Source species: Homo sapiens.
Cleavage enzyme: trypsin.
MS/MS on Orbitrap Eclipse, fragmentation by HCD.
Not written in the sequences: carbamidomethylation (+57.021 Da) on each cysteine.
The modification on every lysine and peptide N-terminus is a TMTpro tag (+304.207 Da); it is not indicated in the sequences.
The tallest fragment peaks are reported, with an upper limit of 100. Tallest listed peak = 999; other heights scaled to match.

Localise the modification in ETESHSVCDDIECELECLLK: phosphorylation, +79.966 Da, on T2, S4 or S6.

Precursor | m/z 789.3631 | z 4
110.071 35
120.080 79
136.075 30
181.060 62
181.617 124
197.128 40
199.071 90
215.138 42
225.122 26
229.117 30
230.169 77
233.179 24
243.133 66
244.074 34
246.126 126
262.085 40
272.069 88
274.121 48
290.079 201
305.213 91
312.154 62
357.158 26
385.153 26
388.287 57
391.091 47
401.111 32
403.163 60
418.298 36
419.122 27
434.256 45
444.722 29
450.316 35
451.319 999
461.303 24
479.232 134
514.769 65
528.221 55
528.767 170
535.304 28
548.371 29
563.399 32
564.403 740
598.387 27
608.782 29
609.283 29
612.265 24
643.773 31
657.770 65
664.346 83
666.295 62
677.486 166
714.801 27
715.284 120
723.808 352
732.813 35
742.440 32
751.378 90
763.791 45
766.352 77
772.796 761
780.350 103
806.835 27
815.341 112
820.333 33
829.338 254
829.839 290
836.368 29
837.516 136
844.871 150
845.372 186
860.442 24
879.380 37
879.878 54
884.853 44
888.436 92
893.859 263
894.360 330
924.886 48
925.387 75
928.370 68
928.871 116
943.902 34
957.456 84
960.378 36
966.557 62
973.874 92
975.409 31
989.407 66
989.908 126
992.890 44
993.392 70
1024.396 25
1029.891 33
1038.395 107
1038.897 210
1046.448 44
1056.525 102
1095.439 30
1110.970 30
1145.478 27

The ion evidence from b5 2+ at 444.722, b4 at 751.378 and b5 at 888.436 matches a modified S6 and not a modification on S4. The observation of b3 at 664.346, b4 at 751.378 and b5 at 888.436 is consistent with S6 and inconsistent with T2. S6 bears the modification, and the peptide is ETESHS[Phospho]VCDDIECELECLLK.

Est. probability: 99%
Marked peaks:
y1 +K 451.319
y2 +L 564.403
y3 +L 677.486
y4 +C 837.516
y5 +E 966.557
b1 +E 434.256
b2 +T 535.304
b3 +E 664.346
b4 +S 751.378
b5 +H 888.436
b5 2+ 444.722
b6 2+ +S[Phospho] 528.221
b8 2+ +VC 657.770
b9 2+ +D 715.284
b10 2+ +D 772.796
b11 2+ +I 829.338
b12 2+ +E 893.859
b13 2+ +C 973.874
b14 2+ +E 1038.395
b6-H3PO4 957.456
b6-H3PO4 2+ 479.232
b7-H3PO4 1056.525
b7-H3PO4 2+ 528.767
b8-H3PO4 2+ 608.782
b9-H3PO4 2+ 666.295
b10-H3PO4 2+ 723.808
b10-H2O 2+ 763.791
b11-H3PO4 2+ 780.350
b11-H2O 2+ 820.333
b12-H3PO4 2+ 844.871
b12-H2O 2+ 884.853
b13-H3PO4 2+ 924.886
b14-H3PO4 2+ 989.407
a5 860.442
internal-IE-CO 215.138
internal-IE-H2O 225.122
internal-DI 229.117
internal-IE 243.133
internal-CL-CO 246.126
internal-EC-CO 262.085
internal-EC-H2O 272.069
internal-CL 274.121
internal-EC 290.079
internal-IEC-H2O 385.153
internal-CDD 391.091
internal-ECE-H2O 401.111
internal-IEC 403.163
internal-ECE 419.122
immonium H 110.071
tag ion 305.213
b8-H3PO4 2+ M+1 609.283
b11 2+ M+1 829.839
b12-H3PO4 2+ M+1 845.372
b12 2+ M+1 894.360
b13-H3PO4 2+ M+1 925.387
b14-H3PO4 2+ M+1 989.908
b14 2+ M+1 1038.897